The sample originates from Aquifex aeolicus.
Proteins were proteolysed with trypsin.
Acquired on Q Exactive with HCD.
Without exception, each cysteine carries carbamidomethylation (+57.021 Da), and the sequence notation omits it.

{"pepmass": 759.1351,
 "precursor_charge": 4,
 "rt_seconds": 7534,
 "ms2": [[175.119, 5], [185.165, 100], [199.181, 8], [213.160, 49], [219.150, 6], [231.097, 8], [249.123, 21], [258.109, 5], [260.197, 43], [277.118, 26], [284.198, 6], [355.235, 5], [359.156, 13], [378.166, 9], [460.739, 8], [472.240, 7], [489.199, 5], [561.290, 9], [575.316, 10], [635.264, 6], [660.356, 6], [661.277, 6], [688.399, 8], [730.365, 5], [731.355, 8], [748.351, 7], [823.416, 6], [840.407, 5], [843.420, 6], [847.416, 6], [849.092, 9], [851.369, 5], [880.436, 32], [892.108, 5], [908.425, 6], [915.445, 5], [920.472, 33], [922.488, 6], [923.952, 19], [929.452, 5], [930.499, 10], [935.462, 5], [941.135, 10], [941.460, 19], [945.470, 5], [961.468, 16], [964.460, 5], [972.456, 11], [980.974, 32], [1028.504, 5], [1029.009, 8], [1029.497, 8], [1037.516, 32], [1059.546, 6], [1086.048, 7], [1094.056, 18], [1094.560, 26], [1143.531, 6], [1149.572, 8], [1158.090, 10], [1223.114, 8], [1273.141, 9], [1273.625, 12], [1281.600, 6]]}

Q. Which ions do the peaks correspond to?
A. 260.197 -> y(2); 561.290 -> y(5); 660.356 -> y(6); 823.416 -> y(7); 920.472 -> y(8); 460.739 -> y(8)++; 880.436 -> y(15)++; 923.952 -> y(16)++; 980.974 -> y(17)++; 1037.516 -> y(18)++; 1094.056 -> y(19)++; 1158.090 -> y(20)++; 1273.141 -> y(22)++; 849.092 -> y(22)+++; 892.108 -> y(23)+++; 941.135 -> y(24)+++; 213.160 -> b(2); 847.416 -> b(7); 915.445 -> y(16)-NH3++; 972.456 -> y(17)-NH3++; 1028.504 -> y(18)-H2O++; 1029.009 -> y(18)-NH3++; 1149.572 -> y(20)-NH3++; 185.165 -> a(2); 231.097 -> ET internal; 249.123 -> FE-CO internal; 258.109 -> EQ internal; 277.118 -> FE internal; 355.235 -> QLL internal; 359.156 -> TEQ internal; 378.166 -> FET internal; 472.240 -> TEQL internal; 1094.560 -> y(19)++ isotope

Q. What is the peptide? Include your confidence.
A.
1. IVFETEQLLNSPSFKENHPYVGEDIK 99%

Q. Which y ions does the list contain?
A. y2, y5, y6, y7, y8, y15, y16, y17, y18, y19, y20, y22, y23 and y24.

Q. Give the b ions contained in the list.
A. b2 and b7.

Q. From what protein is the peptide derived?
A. Probable S-adenosylmethionine synthase (mat, O67275), residues 175 to 200.

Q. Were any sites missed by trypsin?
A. 1 missed, following K15.